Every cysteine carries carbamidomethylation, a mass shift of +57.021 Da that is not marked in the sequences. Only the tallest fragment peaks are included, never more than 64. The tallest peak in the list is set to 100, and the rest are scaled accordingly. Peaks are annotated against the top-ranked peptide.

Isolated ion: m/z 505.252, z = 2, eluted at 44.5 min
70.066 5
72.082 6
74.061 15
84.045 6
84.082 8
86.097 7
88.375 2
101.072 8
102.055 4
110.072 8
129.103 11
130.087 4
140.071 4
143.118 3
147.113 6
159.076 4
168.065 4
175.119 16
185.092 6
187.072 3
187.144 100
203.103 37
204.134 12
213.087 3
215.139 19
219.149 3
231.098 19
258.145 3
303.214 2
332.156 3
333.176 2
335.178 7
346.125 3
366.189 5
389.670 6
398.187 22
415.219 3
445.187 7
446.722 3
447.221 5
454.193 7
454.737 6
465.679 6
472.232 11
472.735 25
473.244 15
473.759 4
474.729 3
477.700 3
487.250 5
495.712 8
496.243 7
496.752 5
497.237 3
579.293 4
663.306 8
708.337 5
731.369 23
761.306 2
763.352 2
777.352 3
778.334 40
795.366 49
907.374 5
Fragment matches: y(1) +R (175.119) | y(2) +K (303.214) | y(4) +EM[+15.9949] (579.293) | y(5) +E (708.337) | y(6) +S (795.366) | y(6)²⁺ (398.187) | b(2) +TI (215.139) | y(6)-CH4SO (731.369) | y(6)-H2O (777.352) | y(6)-NH3 (778.334) | y(6)-CH4SO²⁺ (366.189) | y(6)-NH3²⁺ (389.670) | a(1) (74.061) | a(2) (187.144) | int. SEE (346.125) | imm(E-H2O) (84.045) | imm(K-NH3) (84.082) | imm(L/I) (86.097) | imm(E) (102.055)
Best candidate: TISEEM[+15.9949]KR
P(correct): 99%
Calculated monoisotopic mass: 1008.4910 Da | Measured neutral mass: 1008.489 Da | Order taken from the database: T1-I2, E5-M6

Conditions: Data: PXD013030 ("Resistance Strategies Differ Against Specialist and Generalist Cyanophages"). Conditions of this sample: organism: Synechococcus; treatment: cyanophage infection. Digestion of the proteins employed trypsin. Instrument: Q Exactive (fragmentation by HCD).